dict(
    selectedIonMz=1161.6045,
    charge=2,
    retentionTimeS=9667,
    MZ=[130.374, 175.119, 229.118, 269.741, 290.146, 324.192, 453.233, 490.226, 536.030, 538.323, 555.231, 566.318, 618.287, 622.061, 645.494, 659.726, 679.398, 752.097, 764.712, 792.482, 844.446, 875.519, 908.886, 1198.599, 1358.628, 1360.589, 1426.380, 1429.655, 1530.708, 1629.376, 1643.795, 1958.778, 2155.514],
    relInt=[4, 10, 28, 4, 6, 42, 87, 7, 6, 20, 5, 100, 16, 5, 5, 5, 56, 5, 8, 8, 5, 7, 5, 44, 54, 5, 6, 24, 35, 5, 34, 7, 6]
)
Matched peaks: 175.12: y1, 229.12: int. VE, 290.15: y2, 324.19: b3, 453.23: b4, 490.23: y4, 538.32: a5, 566.32: b5, 618.29: y5, 679.40: b6, 792.48: b7, 844.45: y7, 875.52: b8-H2O, 1198.60: y10, 1358.63: y11, 1429.66: y12, 1530.71: y13, 1643.80: y14
Candidate: [Gln->pyro-Glu]-QLVEIILTAC[Carbamidomethyl]PQELIQAEDR - 0.99
Chemical formula: C101H168N26O34S
Calculated mass: 2321.1937 Da
Share of listed intensity explained: 88%
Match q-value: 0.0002
Order not fixed by the main ion series: Q1-V3, P11-E13, A17-E18

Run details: Origin (species): Mus musculus. Proteins were cut into peptides with trypsin. The measurements used Orbitrap Fusion Lumos as the mass spectrometer and HCD for fragmentation.